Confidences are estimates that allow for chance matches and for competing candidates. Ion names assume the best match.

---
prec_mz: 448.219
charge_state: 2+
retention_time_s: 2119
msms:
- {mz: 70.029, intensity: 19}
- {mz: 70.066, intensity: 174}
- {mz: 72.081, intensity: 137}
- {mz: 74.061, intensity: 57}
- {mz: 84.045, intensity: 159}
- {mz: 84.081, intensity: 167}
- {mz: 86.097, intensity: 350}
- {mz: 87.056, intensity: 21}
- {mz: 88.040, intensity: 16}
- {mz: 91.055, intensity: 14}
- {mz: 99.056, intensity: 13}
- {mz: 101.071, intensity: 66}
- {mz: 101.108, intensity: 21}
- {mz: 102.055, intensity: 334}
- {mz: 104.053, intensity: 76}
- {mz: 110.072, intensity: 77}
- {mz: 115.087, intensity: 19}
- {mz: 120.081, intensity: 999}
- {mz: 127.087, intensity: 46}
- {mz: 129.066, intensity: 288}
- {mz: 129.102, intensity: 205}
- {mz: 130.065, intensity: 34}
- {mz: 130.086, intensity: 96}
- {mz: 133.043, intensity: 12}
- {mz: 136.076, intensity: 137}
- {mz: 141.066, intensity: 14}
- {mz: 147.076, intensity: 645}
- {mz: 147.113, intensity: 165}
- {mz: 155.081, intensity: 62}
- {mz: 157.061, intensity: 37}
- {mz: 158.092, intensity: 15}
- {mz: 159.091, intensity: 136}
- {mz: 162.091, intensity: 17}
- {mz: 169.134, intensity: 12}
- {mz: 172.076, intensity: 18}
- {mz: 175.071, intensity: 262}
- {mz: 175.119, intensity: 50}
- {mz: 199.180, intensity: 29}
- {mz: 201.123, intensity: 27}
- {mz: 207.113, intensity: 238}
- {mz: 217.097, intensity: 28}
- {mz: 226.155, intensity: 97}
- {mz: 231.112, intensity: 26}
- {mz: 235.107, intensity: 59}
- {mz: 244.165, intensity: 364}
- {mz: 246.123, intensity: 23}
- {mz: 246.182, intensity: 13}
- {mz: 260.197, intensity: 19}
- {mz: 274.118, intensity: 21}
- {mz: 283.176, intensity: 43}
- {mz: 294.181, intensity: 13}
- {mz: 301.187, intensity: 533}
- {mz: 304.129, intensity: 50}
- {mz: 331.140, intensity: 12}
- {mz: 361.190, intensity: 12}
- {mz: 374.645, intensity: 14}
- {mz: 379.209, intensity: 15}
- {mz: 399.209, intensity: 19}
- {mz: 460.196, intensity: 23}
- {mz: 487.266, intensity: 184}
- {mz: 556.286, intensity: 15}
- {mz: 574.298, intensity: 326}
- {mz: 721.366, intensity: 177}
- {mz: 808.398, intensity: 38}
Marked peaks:
m/z 120.081: immonium F
m/z 147.076: a2
m/z 301.187: y3
m/z 244.165: y2
m/z 574.298: y5
m/z 175.071: b2
m/z 207.113: int(SF-CO)
m/z 129.102: y1-H2O
m/z 487.266: y4
m/z 721.366: y6
m/z 70.066: immonium P
m/z 84.081: immonium K-NH3
m/z 147.113: y1
m/z 159.091: immonium W
m/z 226.155: y2-H2O
m/z 130.086: y1-NH3
m/z 155.081: int(GP)
m/z 235.107: int(SF)
m/z 304.129: b3-H2O
m/z 127.087: int(GP-CO)
m/z 283.176: y3-H2O
m/z 808.398: y7
m/z 157.061: b2-H2O
m/z 217.097: int(SF-H2O)
m/z 246.123: int(SW-CO)
m/z 274.118: int(SW)
m/z 101.108: immonium K
m/z 556.286: y5-H2O
m/z 361.190: y6^2
m/z 331.140: int(SWG)
Best match: SSFSWGPK
Estimated confidence: near certain, 99%
Alternatives: none
Bonds covered: 7 of 7
Source protein: CUB domain-containing protein (JEQ12_011725, A0A836CSK9)
Taxon: Ovis aries

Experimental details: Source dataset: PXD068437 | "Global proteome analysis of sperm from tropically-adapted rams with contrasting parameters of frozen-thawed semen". Derived from Ovis aries. The sample: strain: hair sheep. Protein digestion was performed with trypsin. Mass spectrometer used: Q Exactive Plus.